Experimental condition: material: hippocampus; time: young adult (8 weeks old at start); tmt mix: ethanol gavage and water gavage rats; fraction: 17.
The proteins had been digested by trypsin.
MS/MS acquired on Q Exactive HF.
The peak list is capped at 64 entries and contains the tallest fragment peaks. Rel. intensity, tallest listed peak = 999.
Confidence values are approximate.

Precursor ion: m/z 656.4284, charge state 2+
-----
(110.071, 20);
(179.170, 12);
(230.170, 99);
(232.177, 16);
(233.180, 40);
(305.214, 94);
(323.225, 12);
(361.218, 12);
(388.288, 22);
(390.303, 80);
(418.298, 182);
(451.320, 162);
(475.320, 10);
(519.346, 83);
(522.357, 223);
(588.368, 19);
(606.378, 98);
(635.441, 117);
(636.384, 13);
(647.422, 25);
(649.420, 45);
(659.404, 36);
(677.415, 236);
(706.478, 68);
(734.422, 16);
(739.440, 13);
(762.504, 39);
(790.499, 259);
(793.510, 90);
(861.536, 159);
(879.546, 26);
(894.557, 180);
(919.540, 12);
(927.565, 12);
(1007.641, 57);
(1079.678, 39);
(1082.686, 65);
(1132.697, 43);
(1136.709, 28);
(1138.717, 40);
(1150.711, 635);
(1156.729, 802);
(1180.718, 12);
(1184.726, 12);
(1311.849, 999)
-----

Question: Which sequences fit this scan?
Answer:
#1 [TMTpro]-LTSAIAK[TMTpro], probability 90%
#2 [TMTpro]-LTSALAK[TMTpro], probability 5%

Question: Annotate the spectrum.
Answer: y1 = 451.320, y2 = 522.357, y3 = 635.441, y4 = 706.478, y5 = 793.510, y6 = 894.557, b1 = 418.298, b2 = 519.346, b3 = 606.378, b4 = 677.415, b5 = 790.499, b6 = 861.536, b3-H2O = 588.368, b4-H2O = 659.404, a1 = 390.303, a4 = 649.420, a5 = 762.504, p-H2O^2+ = 647.422, p = 1311.849, intact tag = 305.214

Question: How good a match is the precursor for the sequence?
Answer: The calculated m/z is 656.4282, so the error is +0.3 ppm.

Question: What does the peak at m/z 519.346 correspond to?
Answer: Ion b2 is the peak at m/z 519.346: the first 2 residues (LT), charge 1+.

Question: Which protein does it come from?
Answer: Cullin-associated NEDD8-dissociated protein 1 (Cand1, P97536), residues 138 to 144 (not unique: other genes encoding it, 2).